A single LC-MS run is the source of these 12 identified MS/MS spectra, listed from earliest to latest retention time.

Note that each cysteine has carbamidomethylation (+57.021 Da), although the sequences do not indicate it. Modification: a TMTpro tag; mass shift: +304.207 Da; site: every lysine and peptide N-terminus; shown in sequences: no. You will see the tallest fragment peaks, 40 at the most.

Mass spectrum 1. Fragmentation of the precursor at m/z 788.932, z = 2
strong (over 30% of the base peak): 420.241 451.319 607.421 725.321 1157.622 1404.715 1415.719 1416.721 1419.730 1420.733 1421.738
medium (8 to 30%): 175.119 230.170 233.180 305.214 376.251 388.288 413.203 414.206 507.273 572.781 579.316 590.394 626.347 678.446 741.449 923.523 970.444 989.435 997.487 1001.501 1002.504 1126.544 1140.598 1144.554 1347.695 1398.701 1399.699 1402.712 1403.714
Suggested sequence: DSFGSGDRK, probability 0.99
Matched intensity: 39%
Bonds covered: 5 of 8
Protein: Phospholipid phosphatase-related protein type 4 (Plppr4, Q7TMB7)
Protein positions: 681-689
Assignments:
* 1157.62 = y8
* 607.42 = y2
* 420.24 = b1
* 451.32 = y1
* 305.21 = whole tag
* 590.39 = y2-NH3
* 970.44 = b7
* 579.32 = y8++
* 507.27 = b2
* 923.52 = y6
* 1126.54 = b8
* 626.35 = a3
* 1140.60 = y8-NH3

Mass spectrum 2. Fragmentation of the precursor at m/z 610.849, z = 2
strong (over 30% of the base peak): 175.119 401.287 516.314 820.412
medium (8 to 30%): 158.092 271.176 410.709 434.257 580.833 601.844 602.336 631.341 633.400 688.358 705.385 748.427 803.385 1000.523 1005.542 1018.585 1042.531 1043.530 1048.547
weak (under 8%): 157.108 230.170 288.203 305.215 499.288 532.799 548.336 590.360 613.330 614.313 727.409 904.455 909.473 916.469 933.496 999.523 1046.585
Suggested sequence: ERDDILR, probability 0.99
Matched intensity: 81%
Bonds covered: 6 of 6
Protein: Vinculin (Vcl, P85972)
Protein positions: 427-433
Assignments:
* 175.12 = y1
* 401.29 = y3
* 820.41 = b4
* 516.31 = y4
* 705.39 = b3
* 803.39 = b4-NH3
* 410.71 = b4++
* 602.34 = precursor-NH3++
* 434.26 = b1
* 158.09 = y1-NH3
* 1018.59 = a6
* 271.18 = y2-NH3
* 601.84 = precursor-H2O++
* 631.34 = y5
* 688.36 = b3-NH3
* 499.29 = y4-NH3
* 288.20 = y2
* 933.50 = b5
* 590.36 = b2
* 1046.59 = b6
* 614.31 = y5-NH3
* 916.47 = b5-NH3
* 157.11 = y1-H2O
* 305.22 = whole tag
* 613.33 = y5-H2O

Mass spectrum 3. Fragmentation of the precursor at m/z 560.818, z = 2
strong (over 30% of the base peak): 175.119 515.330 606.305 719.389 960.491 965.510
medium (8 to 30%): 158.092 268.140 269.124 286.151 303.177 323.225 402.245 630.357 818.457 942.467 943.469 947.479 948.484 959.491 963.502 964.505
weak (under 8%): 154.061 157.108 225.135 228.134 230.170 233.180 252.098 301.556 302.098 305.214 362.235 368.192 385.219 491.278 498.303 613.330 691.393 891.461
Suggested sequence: GEDIVQR, probability 0.99
Matched intensity: 60%
Bonds covered: 6 of 6
Protein: Utrophin (Utrn, G3V7L1)
Protein positions: 2029-2035
Assignments:
* 515.33 = y4
* 606.31 = b3
* 175.12 = y1
* 719.39 = b4
* 286.15 = y2-NH3
* 630.36 = y5
* 818.46 = b5
* 158.09 = y1-NH3
* 303.18 = y2
* 402.25 = y3
* 491.28 = b2
* 228.13 = internal-VQ
* 385.22 = y3-NH3
* 498.30 = y4-NH3
* 362.24 = b1
* 691.39 = a4
* 157.11 = y1-H2O
* 305.21 = whole tag
* 613.33 = y5-NH3

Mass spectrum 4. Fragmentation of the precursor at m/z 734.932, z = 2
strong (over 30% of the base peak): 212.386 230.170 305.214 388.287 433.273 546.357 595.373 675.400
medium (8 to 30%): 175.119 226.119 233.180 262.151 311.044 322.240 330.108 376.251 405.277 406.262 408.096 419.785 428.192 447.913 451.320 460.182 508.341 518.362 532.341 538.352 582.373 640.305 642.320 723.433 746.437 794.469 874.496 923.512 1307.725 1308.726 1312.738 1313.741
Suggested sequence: QIEAQGSK, probability 0.99
Matched intensity: 46%
Bonds covered: 7 of 7
Protein: peptidylprolyl isomerase (Ppie, A0ABK0L608)
Protein positions: 277-284
Assignments:
* 433.27 = b1
* 675.40 = b3
* 305.21 = whole tag
* 595.37 = y3
* 546.36 = b2
* 451.32 = y1
* 405.28 = a1
* 794.47 = y5
* 874.50 = b5
* 746.44 = b4
* 538.35 = y2
* 518.36 = a2
* 923.51 = y6
* 723.43 = y4

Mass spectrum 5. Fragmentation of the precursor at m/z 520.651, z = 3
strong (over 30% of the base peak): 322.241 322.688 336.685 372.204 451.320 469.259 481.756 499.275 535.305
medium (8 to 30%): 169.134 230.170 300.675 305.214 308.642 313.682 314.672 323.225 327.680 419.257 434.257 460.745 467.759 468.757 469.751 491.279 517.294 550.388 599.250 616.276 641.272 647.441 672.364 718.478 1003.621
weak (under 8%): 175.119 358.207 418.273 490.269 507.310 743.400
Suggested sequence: ETHAVAPVK, probability 0.99
Matched intensity: 41%
Bonds covered: 8 of 8
Protein: Hexokinase-2 (Hk2, P27881)
Protein positions: 502-510
Assignments:
* 336.69 = b3++
* 535.31 = b2
* 451.32 = y1
* 372.20 = b4++
* 434.26 = b1
* 647.44 = y3
* 550.39 = y2
* 517.29 = b2-H2O
* 327.68 = b3-H2O++
* 305.21 = whole tag
* 672.36 = b3
* 718.48 = y4
* 743.40 = b4
* 507.31 = a2

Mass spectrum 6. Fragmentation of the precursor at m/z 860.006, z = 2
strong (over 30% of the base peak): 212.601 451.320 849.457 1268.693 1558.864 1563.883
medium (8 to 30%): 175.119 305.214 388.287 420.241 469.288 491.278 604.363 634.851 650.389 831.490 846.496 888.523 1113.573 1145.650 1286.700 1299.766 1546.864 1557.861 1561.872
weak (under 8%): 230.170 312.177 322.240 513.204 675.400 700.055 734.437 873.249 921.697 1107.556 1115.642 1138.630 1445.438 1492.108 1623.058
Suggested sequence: DAIAGRPPADK, probability 0.99
Matched intensity: 38%
Bonds covered: 7 of 10
Assignments:
* 1268.69 = b10
* 451.32 = y1
* 420.24 = b1
* 491.28 = b2
* 831.49 = y5
* 888.52 = b6
* 1299.77 = y10
* 604.36 = b3
* 305.21 = whole tag
* 634.85 = b10++
* 650.39 = y10++
* 1115.64 = y8
* 675.40 = b4
* 734.44 = y4

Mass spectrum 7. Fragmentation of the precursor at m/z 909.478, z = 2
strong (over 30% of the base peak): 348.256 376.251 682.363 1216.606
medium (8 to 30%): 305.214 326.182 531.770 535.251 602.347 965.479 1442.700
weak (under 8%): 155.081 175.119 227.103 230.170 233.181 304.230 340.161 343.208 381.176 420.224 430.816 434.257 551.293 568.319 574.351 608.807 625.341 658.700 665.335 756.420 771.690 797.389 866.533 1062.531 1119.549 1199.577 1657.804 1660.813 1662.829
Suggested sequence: APEPGPPADGGPGAPAR, probability 0.99
Matched intensity: 89%
Bonds covered: 11 of 16
Protein: Sorting nexin (Snx18, D3ZZ38)
Protein positions: 61-77
Assignments:
* 682.36 = y8
* 376.25 = b1
* 348.26 = a1
* 1216.61 = y14
* 305.21 = whole tag
* 1442.70 = y16
* 602.35 = b3
* 535.25 = internal-PGPPAD
* 531.77 = y12++
* 326.18 = y3-NH3
* 965.48 = y11
* 343.21 = y3
* 574.35 = a3
* 568.32 = y6
* 1062.53 = y12
* 175.12 = y1
* 381.18 = internal-PEPG
* 756.42 = b5
* 155.08 = internal-PG
* 665.34 = y8-NH3
* 797.39 = y9
* 227.10 = internal-PE
* 1119.55 = y13
* 1199.58 = y14-NH3
* 608.81 = y14++
* 420.22 = internal-PGPPA
* 625.34 = y7
* 551.29 = y6-NH3

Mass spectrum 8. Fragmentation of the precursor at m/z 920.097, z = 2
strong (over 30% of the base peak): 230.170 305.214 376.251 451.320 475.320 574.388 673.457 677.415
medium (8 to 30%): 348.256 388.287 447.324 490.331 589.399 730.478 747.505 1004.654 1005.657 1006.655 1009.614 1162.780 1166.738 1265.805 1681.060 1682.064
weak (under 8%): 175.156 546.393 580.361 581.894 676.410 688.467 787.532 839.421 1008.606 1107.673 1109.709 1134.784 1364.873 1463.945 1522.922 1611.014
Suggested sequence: AVVVGKPEK, probability 0.99
Matched intensity: 75%
Bonds covered: 8 of 8
Protein: Haloacid dehalogenase-like hydrolase domain-containing protein 2 (Hdhd2, Q6AYR6)
Protein positions: 174-182
Assignments:
* 677.42 = y3
* 376.25 = b1
* 475.32 = b2
* 574.39 = b3
* 305.21 = whole tag
* 451.32 = y1
* 673.46 = b4
* 348.26 = a1
* 1166.74 = y5
* 1162.78 = b6
* 490.33 = internal-GK
* 447.32 = a2
* 1265.81 = y6
* 589.40 = internal-VGK
* 730.48 = b5
* 1134.78 = a6
* 546.39 = a3
* 581.89 = b6++
* 688.47 = internal-VVGK
* 1109.71 = y4
* 1463.95 = y8
* 1364.87 = y7
* 580.36 = y2

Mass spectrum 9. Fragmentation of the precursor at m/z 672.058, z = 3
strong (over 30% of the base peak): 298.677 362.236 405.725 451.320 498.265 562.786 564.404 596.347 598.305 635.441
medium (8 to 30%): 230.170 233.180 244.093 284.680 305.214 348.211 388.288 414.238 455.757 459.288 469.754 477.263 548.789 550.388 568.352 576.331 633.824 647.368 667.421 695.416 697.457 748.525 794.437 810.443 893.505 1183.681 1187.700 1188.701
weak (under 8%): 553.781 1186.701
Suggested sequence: GPHVDQGEAALALK, probability 0.99
Matched intensity: 77%
Bonds covered: 13 of 13
Assignments:
* 451.32 = y1
* 298.68 = b3++
* 562.79 = b8++
* 405.73 = b5++
* 596.35 = b3
* 598.31 = b9++
* 564.40 = y2
* 635.44 = y3
* 498.27 = b7++
* 362.24 = b1
* 469.75 = b6++
* 305.21 = whole tag
* 695.42 = b4
* 810.44 = b5
* 748.53 = y4
* 633.82 = b10++
* 568.35 = a3
* 667.42 = a4
* 459.29 = b2
* 348.21 = b4++
* 1188.70 = y9-NH3 isotope
* 1187.70 = y9-NH3
* 244.09 = internal-DQ
* 1186.70 = y9-H2O
* 553.78 = b8-H2O++
Likely also present: GDVAFVK, 2+, precursor 672.41. Ions: b2 477.26, y2 550.39, b3 576.33, b4 647.37, y3 697.46, b5 794.44, b6 893.51

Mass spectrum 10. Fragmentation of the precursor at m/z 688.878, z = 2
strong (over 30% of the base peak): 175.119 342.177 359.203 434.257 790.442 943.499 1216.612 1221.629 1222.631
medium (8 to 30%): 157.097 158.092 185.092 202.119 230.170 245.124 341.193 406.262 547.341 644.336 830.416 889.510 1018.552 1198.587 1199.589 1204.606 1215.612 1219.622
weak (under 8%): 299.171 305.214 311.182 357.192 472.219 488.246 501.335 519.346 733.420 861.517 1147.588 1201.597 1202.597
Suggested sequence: EIWGVEPSR, probability 0.99
Matched intensity: 64%
Bonds covered: 7 of 8
Assignments:
* 359.20 = y3
* 434.26 = b1
* 175.12 = y1
* 342.18 = y3-NH3
* 790.44 = b4
* 943.50 = y8
* 547.34 = b2
* 830.42 = y7
* 644.34 = y6
* 889.51 = b5
* 406.26 = a1
* 1018.55 = b6
* 245.12 = y2-NH3
* 185.09 = internal-PS
* 158.09 = y1-NH3
* 157.10 = internal-GV
* 341.19 = y3-H2O
* 305.21 = whole tag
* 733.42 = b3
* 488.25 = y4
* 519.35 = a2
* 861.52 = a5
* 472.22 = internal-WGVE
* 357.19 = internal-IWG

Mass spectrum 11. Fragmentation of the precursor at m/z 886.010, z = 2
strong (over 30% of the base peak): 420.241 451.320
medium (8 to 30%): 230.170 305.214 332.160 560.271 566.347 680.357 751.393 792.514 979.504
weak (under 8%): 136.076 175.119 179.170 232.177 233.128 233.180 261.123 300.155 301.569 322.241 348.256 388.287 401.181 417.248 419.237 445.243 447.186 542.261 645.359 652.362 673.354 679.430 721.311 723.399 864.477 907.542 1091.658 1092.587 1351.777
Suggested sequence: DPYALDLIDK, probability 0.99
Matched intensity: 83%
Bonds covered: 8 of 9
Protein: Cyclin-dependent kinase 9 (Cdk9, Q641Z4)
Protein positions: 285-294
Assignments:
* 420.24 = b1
* 451.32 = y1
* 566.35 = y2
* 979.50 = b6
* 305.21 = whole tag
* 792.51 = y4
* 680.36 = b3
* 751.39 = b4
* 332.16 = internal-PYA
* 560.27 = internal-PYALD
* 261.12 = internal-PY
* 679.43 = y3
* 1351.78 = y9
* 652.36 = a3
* 233.13 = internal-PY-CO
* 907.54 = y5
* 723.40 = a4
* 1092.59 = b7
* 136.08 = immonium Y
* 673.35 = internal-PYALDL
* 300.16 = internal-ALD
* 1091.66 = y7
* 445.24 = internal-PYAL
* 864.48 = b5

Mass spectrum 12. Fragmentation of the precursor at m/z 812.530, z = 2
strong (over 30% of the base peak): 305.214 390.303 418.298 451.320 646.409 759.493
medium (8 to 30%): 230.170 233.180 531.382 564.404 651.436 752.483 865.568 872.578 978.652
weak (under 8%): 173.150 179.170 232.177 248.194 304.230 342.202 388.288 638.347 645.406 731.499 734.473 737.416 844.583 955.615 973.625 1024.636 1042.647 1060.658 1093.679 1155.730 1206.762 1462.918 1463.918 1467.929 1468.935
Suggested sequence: ILDIITSLK, probability 0.99
Matched intensity: 86%
Bonds covered: 8 of 8
Assignments:
* 646.41 = b3
* 418.30 = b1
* 451.32 = y1
* 390.30 = a1
* 759.49 = b4
* 305.21 = whole tag
* 752.48 = y4
* 872.58 = b5
* 651.44 = y3
* 531.38 = b2
* 564.40 = y2
* 865.57 = y5
* 978.65 = y6
* 973.63 = b6
* 1042.65 = b7-H2O
* 731.50 = a4
* 955.62 = b6-H2O
* 1206.76 = y8
* 342.20 = internal-LDI
* 1155.73 = b8-H2O
* 1093.68 = y7
* 844.58 = a5
* 1060.66 = b7
* 734.47 = y4-H2O

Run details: Species sampled: Rattus norvegicus. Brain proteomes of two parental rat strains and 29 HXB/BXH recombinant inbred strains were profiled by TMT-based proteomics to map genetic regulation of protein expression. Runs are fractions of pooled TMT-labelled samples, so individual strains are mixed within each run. Whole brain lysed in urea, Lys-C and trypsin digestion, 11-plex or 16-plex TMT labelling, offline basic reversed-phase fractionation, acidic LC-MS/MS on Orbitrap Fusion. Recorded for this sample: material: whole brain. Proteins were cut into peptides with trypsin. Instrument = Orbitrap Fusion; fragmentation = HCD.